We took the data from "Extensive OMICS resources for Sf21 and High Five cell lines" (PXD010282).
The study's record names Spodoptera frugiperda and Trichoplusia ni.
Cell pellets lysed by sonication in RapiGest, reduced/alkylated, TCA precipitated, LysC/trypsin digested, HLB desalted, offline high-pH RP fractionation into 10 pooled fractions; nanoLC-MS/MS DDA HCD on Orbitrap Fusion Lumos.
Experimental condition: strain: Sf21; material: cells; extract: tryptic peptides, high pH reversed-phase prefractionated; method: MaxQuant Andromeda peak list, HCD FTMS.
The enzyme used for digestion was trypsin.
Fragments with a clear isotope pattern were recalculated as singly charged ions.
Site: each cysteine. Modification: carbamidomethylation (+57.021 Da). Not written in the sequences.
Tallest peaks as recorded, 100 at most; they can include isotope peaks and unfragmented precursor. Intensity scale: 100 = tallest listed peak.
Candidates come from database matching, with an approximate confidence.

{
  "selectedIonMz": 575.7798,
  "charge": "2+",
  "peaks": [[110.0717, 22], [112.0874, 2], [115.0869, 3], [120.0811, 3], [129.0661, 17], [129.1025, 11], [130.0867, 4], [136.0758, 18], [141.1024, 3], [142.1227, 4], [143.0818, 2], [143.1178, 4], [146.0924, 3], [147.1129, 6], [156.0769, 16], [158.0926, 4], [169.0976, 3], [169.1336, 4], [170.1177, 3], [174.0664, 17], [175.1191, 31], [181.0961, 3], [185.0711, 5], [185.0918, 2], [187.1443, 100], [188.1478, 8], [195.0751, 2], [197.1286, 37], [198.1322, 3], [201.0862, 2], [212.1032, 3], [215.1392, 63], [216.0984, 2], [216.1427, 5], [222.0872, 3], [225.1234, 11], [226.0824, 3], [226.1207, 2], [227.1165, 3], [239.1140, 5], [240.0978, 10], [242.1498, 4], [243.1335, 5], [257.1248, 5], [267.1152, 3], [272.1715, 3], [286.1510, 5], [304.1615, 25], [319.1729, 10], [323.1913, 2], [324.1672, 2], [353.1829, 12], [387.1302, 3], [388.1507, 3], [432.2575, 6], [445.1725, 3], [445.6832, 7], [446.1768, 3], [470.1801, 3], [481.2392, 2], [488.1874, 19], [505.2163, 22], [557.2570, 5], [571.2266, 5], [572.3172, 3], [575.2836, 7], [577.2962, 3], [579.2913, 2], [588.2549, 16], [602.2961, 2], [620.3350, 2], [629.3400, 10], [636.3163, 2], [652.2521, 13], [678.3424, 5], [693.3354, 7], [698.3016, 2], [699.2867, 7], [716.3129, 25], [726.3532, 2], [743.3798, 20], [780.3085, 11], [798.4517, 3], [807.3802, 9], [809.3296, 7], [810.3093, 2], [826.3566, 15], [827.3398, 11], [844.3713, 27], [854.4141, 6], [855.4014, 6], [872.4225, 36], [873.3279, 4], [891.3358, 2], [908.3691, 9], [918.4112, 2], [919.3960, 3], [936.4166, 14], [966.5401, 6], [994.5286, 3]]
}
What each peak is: 187.1443 -> a2, 215.1392 -> b2, 197.1286 -> b2-18, 872.4225 -> y9-64, 175.1191 -> y1, 743.3798 -> y8-64, 936.4166 -> y9, 629.3400 -> y7-64, 319.1729 -> y3, 807.3802 -> y8, 188.1478 -> a2 M+1, 693.3354 -> y7, 432.2575 -> y4, 216.1427 -> b2 M+1, 158.0926 -> y1-17, 919.3960 -> y9-17, 198.1322 -> b2-18 M+1, 572.3172 -> y6-64, 636.3163 -> y6, 579.2913 -> y5, 112.0874 -> imm. R-17, 918.4112 -> y9-18
ID: TIENGGM(ox)LGSR [high, 99%]
Molecular formula: C45H79N15O18S; Calculated mass: 1149.5448 Da; Precursor mass error: +0.2 ppm; Cleavages seen: 8 of 10; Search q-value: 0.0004; Source protein: Pyruvate kinase (LOC118281561, A0A2H1V6Z8); Taxon: Spodoptera frugiperda; Measured neutral mass: 1149.545 Da; Peptide ends: one end was not made by the enzyme; Residues the ladder does not order: T1-I2, G9-S10